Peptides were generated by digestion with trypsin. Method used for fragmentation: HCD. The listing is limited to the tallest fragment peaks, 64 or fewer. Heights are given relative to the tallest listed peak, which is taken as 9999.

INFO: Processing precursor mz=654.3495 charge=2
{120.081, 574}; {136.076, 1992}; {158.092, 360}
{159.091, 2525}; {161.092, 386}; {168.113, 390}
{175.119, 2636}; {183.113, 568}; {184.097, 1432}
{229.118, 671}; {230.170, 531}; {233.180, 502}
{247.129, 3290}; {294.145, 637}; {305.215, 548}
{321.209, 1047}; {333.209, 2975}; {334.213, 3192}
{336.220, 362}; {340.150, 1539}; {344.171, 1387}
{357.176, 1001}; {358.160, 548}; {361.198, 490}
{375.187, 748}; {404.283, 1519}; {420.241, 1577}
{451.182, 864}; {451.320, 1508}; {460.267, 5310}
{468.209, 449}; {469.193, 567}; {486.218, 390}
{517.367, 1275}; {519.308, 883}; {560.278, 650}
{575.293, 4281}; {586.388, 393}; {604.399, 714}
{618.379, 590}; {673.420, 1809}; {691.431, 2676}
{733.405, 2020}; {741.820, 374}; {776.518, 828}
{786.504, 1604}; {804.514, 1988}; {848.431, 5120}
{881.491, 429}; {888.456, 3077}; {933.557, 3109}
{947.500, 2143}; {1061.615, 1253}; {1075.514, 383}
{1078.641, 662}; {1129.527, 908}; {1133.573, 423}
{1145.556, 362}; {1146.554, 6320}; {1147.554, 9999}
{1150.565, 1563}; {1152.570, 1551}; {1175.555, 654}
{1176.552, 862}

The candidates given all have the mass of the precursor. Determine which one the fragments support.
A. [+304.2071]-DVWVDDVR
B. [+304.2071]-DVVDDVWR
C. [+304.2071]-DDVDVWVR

[+304.2071]-DVVDDVWR, listed as B.

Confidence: 0.99
Assignments: y(1) (175.119), y(2) (361.198), y(3) (460.267), y(4) (575.293), y(7) (888.456), b(1) (420.241), b(2) (519.308), b(3) (618.379), b(4) (733.405), b(5) (848.431), b(6) (947.500), b(7) (1133.573), y(1)-NH3 (158.092), y(2)-NH3 (344.171), W immonium (159.091), whole tag (305.215)